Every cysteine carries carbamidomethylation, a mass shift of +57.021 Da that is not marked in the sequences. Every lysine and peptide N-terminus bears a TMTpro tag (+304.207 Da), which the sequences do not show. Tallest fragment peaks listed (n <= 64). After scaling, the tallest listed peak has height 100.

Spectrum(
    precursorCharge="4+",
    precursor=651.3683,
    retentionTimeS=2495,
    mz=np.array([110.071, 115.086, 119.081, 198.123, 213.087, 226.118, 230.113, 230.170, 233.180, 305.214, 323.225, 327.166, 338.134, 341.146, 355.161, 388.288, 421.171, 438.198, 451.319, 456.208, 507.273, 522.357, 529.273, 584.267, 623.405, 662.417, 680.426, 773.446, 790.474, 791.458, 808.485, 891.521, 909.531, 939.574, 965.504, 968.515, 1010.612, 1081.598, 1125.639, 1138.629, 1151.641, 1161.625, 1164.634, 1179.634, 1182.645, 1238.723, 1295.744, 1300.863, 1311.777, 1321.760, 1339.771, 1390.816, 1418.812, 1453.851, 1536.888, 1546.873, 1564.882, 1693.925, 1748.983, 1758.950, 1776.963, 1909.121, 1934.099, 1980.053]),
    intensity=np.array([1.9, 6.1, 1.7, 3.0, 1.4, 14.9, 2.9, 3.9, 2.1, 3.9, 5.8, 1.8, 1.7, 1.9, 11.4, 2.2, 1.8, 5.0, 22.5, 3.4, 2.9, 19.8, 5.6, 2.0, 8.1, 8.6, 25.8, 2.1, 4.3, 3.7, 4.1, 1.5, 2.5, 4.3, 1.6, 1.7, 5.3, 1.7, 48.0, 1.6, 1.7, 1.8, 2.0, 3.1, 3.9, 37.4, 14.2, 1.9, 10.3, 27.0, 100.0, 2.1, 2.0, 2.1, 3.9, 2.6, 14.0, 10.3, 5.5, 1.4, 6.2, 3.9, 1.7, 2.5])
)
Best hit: SDKADLTPQETQGTAK
P(correct): 0.99
PTMs: only the fixed ones
Chemical formula: C93[13C]21H191N23[15N]6O38
Precursor mass error: +0.4 ppm
Share of listed intensity explained: 82%
Protein: Breast carcinoma-amplified sequence 1 homolog (Bcas1, Q3ZB98)
Residues: 323-338
Precursor neutral mass: 2601.444 Da
Stretches of unproven order: S1-D2, P8-Q9
What each peak is: internal PQ-CO at 198.123, internal PQ at 226.118, internal TQ at 230.113, cleaved tag at 305.214, internal TPQ at 327.166, internal PQE at 355.161, y1 at 451.319, internal TPQE at 456.208, b2 at 507.273, y2 at 522.357, internal PQETQ at 584.267, y3 at 623.405, y4-H2O at 662.417, y4 at 680.426, y5-H2O at 790.474, y5-NH3 at 791.458, y5 at 808.485, y6-H2O at 891.521, y6 at 909.531, b3 at 939.574, b4 at 1010.612, b5 at 1125.639, b6 at 1238.723, a7 at 1311.777, b7-H2O at 1321.760, b7 at 1339.771, b8-H2O at 1418.812, a9 at 1536.888, b9-H2O at 1546.873, b9 at 1564.882, b10 at 1693.925, b11-H2O at 1776.963, b13 at 1980.053

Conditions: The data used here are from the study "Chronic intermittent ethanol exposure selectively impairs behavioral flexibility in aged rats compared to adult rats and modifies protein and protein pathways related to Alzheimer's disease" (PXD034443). The sample under study is from Rattus norvegicus. Proteins were subjected to digestion with trypsin. The spectra were recorded on Q Exactive HF.